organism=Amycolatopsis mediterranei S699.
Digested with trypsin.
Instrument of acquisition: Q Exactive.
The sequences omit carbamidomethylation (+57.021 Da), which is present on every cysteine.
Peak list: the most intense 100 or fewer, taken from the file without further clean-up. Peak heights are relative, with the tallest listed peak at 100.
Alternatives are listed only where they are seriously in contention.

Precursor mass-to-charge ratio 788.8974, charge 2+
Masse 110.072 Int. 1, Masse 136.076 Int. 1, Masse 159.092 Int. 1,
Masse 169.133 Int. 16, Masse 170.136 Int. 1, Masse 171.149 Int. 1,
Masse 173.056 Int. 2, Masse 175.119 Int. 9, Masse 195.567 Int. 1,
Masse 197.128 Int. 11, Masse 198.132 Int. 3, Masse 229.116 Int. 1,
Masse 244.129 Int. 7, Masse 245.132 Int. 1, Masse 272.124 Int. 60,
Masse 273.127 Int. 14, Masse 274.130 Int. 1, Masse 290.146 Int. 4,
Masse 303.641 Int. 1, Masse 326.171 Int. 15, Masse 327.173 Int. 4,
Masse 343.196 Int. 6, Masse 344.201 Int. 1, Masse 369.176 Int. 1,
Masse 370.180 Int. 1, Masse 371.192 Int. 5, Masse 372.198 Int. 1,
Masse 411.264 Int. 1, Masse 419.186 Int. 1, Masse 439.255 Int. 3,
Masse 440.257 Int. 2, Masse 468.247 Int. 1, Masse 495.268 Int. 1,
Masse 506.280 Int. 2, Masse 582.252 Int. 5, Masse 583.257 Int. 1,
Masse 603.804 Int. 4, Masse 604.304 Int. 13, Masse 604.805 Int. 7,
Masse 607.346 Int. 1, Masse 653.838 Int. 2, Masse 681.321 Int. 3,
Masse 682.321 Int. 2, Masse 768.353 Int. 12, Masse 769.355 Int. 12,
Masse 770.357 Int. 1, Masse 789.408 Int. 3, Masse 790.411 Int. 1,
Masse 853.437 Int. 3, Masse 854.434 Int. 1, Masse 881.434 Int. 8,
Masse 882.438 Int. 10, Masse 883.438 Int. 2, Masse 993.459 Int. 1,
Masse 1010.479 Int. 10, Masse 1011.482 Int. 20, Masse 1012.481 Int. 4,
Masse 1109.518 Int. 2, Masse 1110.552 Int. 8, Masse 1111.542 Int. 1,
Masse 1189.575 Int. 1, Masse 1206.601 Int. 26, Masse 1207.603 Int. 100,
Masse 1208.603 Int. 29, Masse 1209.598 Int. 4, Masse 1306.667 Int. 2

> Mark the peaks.
y1 +R	175.119
y2 +D	290.146
y3 +E	419.186
y4 +Y	582.252
y5 +V	681.321
y6 +S	768.353
y7 +I	881.434
y8 +E	1010.479
y10 +PV	1206.601
y10++	603.804
b2 +GD	173.056
b3 +V	272.124
b4 +V	371.192
b5 +P	468.247
y8-NH3	993.459
y10-NH3	1189.575
a3	244.129
a4	343.196
int. VP-CO	169.133
int. VP	197.128
int. VE	229.116
int. PVE	326.171
int. PVEI	439.255
immonium Y	136.076
int. VP-CO isotope	170.136
int. VP isotope	198.132
a3 isotope	245.132
b3 isotope	273.127
b3 2nd isotope	274.130
int. PVE isotope	327.173
a4 isotope	344.201
b4 isotope	372.198
int. PVEI isotope	440.257
y4 isotope	583.257
y5 isotope	682.321

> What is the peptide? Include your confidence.
GDVVPVEISVYEDR (prob. 99%)